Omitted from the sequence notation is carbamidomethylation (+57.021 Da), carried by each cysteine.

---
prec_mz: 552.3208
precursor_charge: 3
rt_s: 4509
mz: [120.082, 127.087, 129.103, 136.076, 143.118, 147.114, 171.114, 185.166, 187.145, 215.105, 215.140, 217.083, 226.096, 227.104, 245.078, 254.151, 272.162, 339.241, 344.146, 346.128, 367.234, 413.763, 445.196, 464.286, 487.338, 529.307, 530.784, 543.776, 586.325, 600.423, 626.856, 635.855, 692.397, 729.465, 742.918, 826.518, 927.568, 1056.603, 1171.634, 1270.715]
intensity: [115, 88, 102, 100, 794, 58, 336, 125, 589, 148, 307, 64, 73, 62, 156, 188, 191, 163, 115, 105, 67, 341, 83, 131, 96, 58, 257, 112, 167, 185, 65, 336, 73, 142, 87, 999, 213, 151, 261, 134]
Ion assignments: y1 +K 147.11, y4 +LRA 487.34, y5 +L 600.42, y6 +E 729.47, y7 +P 826.52, y7^2 413.76, y8 +T 927.57, y8^2 464.29, y9 +E 1056.60, y10 +D 1171.63, y10^2 586.33, y11 +V 1270.72, y11^2 635.86, y12^2 +I 692.40, y13^2 +T 742.92, b2 +GL 171.11, b3 +T 272.16, y1-H2O 129.10, y11-H2O^2 626.86, b3-H2O 254.15, b4-H2O 367.23, a2 143.12, LT-CO internal 187.15, VD internal 215.11, LT internal 215.14, DE-CO internal 217.08, PE internal 227.10, DE internal 245.08, VDE internal 344.15, DET internal 346.13, VDET internal 445.20
Candidate: GLTIVDETPELLRAK
Confidence in the match: high, 99%
Modified residues: none; Elemental formula: C73H127N19O24; Theoretical neutral mass: 1653.9301 Da; Precursor error: +6.3 ppm; Backbone bonds with an ion: 11 of 14; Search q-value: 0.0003

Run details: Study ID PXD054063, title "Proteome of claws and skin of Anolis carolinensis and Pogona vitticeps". The study covers Anolis carolinensis and Pogona vitticeps. The protease used was trypsin. Run on Orbitrap Exploris 480, fragmented with HCD.